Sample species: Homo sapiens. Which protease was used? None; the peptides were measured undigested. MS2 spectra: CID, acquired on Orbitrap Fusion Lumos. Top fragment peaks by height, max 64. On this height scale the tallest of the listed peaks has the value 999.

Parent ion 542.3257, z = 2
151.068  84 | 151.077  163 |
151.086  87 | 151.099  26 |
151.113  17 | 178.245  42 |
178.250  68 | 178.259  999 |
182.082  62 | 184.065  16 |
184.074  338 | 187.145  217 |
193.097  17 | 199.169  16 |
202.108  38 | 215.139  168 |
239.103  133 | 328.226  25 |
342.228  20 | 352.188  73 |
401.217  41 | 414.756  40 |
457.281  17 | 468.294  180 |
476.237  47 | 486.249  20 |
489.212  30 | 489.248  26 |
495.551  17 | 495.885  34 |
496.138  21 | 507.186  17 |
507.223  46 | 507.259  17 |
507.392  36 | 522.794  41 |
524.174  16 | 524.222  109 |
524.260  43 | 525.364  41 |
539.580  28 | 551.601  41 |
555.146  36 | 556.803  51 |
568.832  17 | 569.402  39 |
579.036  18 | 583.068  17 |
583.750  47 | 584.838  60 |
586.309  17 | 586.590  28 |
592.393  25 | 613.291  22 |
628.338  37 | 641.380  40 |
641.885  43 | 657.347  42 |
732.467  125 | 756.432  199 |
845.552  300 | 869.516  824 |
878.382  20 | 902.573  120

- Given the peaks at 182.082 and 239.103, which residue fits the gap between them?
  Between the peaks lies a gap of 57.021, matching glycine (G), for which the residue mass is 57.021.

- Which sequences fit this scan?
  TLIKLYLGY - 99%

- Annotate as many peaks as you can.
  182.082: y1+; 239.103: y2+; 352.188: y3+; 628.338: y5+; 756.432: y6+; 869.516: y7+; 215.139: b2+; 328.226: b3+; 569.402: b5+; 732.467: b6+; 845.552: b7+; 902.573: b8+; 187.145: a2+

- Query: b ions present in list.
  b2, b3, b5, b6, b7 and b8.

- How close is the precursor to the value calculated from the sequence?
  Error -0.7 ppm vs. calculated m/z 542.3261.

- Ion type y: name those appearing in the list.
  y1, y2, y3, y5, y6 and y7.